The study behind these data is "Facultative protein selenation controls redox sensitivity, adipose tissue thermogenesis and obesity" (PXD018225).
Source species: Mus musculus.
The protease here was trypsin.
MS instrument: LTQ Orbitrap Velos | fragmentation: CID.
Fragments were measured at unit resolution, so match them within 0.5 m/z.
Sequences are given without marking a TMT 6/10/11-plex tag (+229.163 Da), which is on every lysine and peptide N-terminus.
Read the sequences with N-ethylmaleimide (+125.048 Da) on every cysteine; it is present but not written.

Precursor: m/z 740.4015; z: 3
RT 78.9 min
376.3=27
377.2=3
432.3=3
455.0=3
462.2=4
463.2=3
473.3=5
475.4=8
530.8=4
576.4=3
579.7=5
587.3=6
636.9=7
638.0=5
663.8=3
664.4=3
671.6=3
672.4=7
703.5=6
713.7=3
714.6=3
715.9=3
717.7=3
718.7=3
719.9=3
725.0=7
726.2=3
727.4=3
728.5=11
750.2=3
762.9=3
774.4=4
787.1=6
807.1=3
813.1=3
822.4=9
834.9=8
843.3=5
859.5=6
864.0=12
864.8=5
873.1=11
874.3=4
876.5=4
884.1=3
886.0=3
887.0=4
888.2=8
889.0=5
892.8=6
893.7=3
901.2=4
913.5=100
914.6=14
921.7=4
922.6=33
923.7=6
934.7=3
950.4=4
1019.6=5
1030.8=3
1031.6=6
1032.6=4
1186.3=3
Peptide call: VSGVECMIVANDATVK 0.90
PTMs: only the fixed ones; Formula: C90[13C]8H165N21[15N]2O30S2; Monoisotopic mass: 2218.1743 Da; Precursor mass error: +3.8 ppm; Explained intensity: 47%; Cleavages seen: 5 of 15; Protein match: Methylcrotonoyl-CoA carboxylase beta chain, mitochondrial (Mccc2, Q3ULD5); Protein positions: 126-141
Assigned peaks: 913.5 is b15-18(2+); 922.6 is b15(2+); 376.3 is y1; 864.0 is b14-18(2+); 873.1 is b14(2+); 822.4 is b13(2+); 475.4 is y2; 473.3 is b3; 876.5 is y6; 377.2 is y1 M+1; 576.4 is y3